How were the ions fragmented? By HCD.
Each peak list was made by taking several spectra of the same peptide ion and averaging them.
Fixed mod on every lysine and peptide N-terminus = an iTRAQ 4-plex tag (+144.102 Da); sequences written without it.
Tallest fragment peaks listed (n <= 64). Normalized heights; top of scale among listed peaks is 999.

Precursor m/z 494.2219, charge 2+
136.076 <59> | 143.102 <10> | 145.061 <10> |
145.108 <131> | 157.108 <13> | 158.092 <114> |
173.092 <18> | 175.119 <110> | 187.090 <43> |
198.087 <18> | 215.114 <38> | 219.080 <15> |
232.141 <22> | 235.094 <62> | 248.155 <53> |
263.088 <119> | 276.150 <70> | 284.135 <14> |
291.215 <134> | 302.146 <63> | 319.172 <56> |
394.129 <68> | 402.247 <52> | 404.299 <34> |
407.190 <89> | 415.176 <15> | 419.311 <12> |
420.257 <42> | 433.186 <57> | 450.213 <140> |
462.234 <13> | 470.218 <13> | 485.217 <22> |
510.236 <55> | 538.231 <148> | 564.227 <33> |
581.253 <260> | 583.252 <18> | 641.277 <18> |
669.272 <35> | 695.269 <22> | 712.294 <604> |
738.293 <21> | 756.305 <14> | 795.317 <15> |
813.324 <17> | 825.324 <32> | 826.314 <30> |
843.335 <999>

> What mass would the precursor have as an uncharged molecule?
First m/z − 1.00728, then × 2: 986.429 Da.

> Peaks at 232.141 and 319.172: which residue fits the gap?
The gap equals 87.031 and corresponds to serine (S), which has a residue mass of 87.032.

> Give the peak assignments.
175.119 [y1] | 232.141 [y2] | 319.172 [y3] | 450.213 [y4] | 581.253 [y5] | 712.294 [y6] | 276.150 [b1] | 407.190 [b2] | 538.231 [b3] | 669.272 [b4] | 756.305 [b5] | 813.324 [b6] | 157.108 [y1-H2O] | 158.092 [y1-NH3] | 215.114 [y2-NH3] | 302.146 [y3-NH3] | 433.186 [y4-NH3] | 564.227 [y5-NH3] | 695.269 [y6-NH3] | 738.293 [b5-H2O] | 795.317 [b6-H2O] | 248.155 [a1] | 510.236 [a3] | 641.277 [a4] | 485.217 [prec-H2O++] | 145.061 [SG internal] | 219.080 [MS internal] | 235.094 [MM-CO internal] | 263.088 [MM internal] | 394.129 [MMM internal] | 145.108 [tag ion]

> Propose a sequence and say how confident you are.
MMMMSGR (0.99)

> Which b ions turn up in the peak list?
b1, b2, b3, b4, b5 and b6.

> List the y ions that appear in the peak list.
y1, y2, y3, y4, y5 and y6.